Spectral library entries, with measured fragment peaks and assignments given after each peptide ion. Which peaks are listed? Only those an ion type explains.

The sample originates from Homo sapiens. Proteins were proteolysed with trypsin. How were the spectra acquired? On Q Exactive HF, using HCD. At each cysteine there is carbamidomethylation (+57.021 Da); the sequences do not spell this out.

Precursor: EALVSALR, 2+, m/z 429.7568
{158.092, 27} y1-NH3+
{173.092, 23} a2+
{175.119, 100} y1+
{183.077, 10} b2-H2O+
{201.087, 15} b2+
{271.178, 10} y2-NH3+
{359.241, 11} y3+
{446.273, 73} y4+
{545.341, 42} y5+
{658.425, 18} y6+
Conf.: 99%

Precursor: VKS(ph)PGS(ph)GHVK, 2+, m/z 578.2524
{110.072, 3} immonium H
{129.103, 66} y1-H2O+
{130.087, 4} y1-NH3+
{147.113, 7} y1+
{210.161, 7} b2-H2O+
{211.145, 3} b2-NH3+
{228.172, 46} b2+
{246.182, 5} y2+
{297.193, 18} b3-H3PO4+
{395.170, 6} b3+
{406.677, 3} b8-H3PO4++
{415.683, 5} y8-H3PO4++
{440.263, 6} y4+
{456.212, 2} b9-H3PO4++
{479.731, 16} y9-H3PO4++
{509.286, 3} y5-H3PO4+
{528.720, 4} y9++
{529.265, 100} precursor-H3PO4++
{566.306, 5} y6-H3PO4+
{569.249, 7} precursor-H2O++
{663.360, 30} y7-H3PO4+
{664.284, 2} y6+
{743.328, 2} y7-H2O+
{761.337, 17} y7+
{812.348, 7} b8-H3PO4+
{830.359, 28} y8-H3PO4+
{910.326, 3} b8+
{911.416, 3} b9-H3PO4+
{928.336, 4} y8+
Conf.: 99%

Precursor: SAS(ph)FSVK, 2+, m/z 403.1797
{120.081, 100} immonium F
{129.103, 12} y1-H2O+
{130.087, 14} y1-NH3+
{131.082, 66} a2+
{147.113, 18} y1+
{159.077, 27} b2+
{207.114, 13} int(FS-CO)
{217.098, 3} int(FS-H2O)
{235.109, 5} int(FS)
{246.182, 6} y2+
{275.156, 11} y5-H3PO4++
{310.675, 14} y6-H3PO4++
{326.075, 4} b3+
{333.214, 9} y3+
{354.190, 17} precursor-H3PO4++
{480.283, 3} y4+
{549.305, 65} y5-H3PO4+
{620.342, 30} y6-H3PO4+
{647.282, 18} y5+
Conf.: 99%